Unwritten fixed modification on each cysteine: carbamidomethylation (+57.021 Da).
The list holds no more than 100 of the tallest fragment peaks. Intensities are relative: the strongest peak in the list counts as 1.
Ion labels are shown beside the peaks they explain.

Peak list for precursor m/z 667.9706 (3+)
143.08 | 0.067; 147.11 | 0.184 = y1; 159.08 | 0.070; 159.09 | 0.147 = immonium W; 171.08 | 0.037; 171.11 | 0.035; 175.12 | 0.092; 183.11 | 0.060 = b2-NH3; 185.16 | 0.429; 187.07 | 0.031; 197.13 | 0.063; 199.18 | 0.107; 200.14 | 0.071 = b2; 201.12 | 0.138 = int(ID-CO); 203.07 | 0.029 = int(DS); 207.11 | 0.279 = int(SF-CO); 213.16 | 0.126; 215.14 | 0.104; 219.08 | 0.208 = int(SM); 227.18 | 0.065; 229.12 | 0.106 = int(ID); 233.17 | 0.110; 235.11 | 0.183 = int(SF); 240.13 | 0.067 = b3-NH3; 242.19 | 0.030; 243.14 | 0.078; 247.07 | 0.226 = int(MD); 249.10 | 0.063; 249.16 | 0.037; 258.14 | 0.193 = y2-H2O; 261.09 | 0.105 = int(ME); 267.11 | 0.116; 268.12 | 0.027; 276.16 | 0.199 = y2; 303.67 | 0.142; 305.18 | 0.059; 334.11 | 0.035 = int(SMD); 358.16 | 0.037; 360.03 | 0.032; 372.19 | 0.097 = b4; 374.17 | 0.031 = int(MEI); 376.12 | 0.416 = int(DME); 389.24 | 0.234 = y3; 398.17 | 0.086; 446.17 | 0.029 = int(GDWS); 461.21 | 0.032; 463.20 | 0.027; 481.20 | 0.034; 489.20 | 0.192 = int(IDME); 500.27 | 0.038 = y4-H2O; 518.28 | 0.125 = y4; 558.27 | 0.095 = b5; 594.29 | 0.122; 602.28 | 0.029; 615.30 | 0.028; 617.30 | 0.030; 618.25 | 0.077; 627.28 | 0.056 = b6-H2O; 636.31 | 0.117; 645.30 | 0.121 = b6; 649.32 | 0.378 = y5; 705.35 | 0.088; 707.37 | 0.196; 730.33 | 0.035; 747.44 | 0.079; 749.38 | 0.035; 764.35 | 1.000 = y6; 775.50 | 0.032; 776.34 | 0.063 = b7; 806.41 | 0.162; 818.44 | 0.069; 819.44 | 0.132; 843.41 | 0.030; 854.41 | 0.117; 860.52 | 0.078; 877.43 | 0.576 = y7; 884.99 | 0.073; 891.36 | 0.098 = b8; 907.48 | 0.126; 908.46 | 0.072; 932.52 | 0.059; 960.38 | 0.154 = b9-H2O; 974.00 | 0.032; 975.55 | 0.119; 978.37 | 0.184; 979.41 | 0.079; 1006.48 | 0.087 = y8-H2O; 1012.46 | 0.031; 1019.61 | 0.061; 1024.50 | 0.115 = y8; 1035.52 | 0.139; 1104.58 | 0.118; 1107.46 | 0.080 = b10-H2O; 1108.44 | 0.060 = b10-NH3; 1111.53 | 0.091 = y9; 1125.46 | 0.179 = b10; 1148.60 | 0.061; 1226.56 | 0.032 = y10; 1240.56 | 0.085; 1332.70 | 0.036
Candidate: AKGDWSMDSFIDMEIEK (almost certain)
Formula: C87H132N20O30S2; Calculated monoisotopic mass: 2000.8860 Da; Share of listed intensity explained: 57%; Backbone bonds with an ion: 14 of 16; Species: Streptococcus mutans; Residues whose order the peaks leave open: A1-K2, G3-D4
Probably co-isolated: LVYAYLKDEELDLEDLTNKVSAK, 4+, precursor 668.10. Ions: 213.16: b2 | 305.18: y3 | 747.44: y7 | 860.52: y8 | 975.55: y9 | 1104.58: y10 | 1332.70: y12

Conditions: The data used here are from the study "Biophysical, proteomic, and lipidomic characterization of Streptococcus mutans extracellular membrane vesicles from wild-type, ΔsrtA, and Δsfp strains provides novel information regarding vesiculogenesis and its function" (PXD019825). Sampled organism(s): Streptococcus mutans serotype C. Bligh and Dyer protein extraction, trypsin/Lys-C digestion, nanoLC on C18 with a 260 min gradient, Q Exactive HF Orbitrap, label-free, data-dependent acquisition. Conditions of this sample: material: cytoplasmic membrane; medium: Terleckyj defined medium; genotype: wild type. enzyme=trypsin. Instrument for these spectra: Q Exactive HF.